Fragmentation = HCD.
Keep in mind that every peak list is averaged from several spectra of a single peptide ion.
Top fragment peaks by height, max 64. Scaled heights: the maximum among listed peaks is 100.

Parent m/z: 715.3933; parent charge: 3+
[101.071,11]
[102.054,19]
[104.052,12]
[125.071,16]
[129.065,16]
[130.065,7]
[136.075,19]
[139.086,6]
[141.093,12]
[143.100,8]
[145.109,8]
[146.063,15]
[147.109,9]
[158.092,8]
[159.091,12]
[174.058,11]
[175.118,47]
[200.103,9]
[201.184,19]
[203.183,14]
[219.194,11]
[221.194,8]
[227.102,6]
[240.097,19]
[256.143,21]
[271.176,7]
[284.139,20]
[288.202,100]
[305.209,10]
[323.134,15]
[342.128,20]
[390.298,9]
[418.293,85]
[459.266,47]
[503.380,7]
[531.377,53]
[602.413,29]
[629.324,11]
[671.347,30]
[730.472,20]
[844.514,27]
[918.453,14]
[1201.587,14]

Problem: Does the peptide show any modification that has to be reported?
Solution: Yes, it carries an iTRAQ 8-plex tag on the N-terminus.

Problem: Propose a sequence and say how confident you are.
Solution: (itraq8)-LIAQNVPWTSTPEDIR (confident)

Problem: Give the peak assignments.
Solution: 175.118: y1, 288.202: y2, 629.324: y5, 918.453: y8, 1201.587: y10, 418.293: b1, 531.377: b2, 602.413: b3, 730.472: b4, 844.514: b5, 158.092: y1-NH3, 271.176: y2-NH3, 390.298: a1, 503.380: a2, 200.103: internal AQ, 227.102: internal PE, 256.143: internal PW-CO, 284.139: internal PW, 342.128: internal PED, 101.071: immonium Q, 102.054: immonium E, 159.091: immonium W, 305.209: tag ion

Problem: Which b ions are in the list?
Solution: b1, b2, b3, b4 and b5.

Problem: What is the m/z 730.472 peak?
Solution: Ion: b4. m/z: 730.472. Corresponds to the first 4 residues (LIAQ), charge 1+.

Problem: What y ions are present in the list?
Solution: y1, y2, y5, y8 and y10.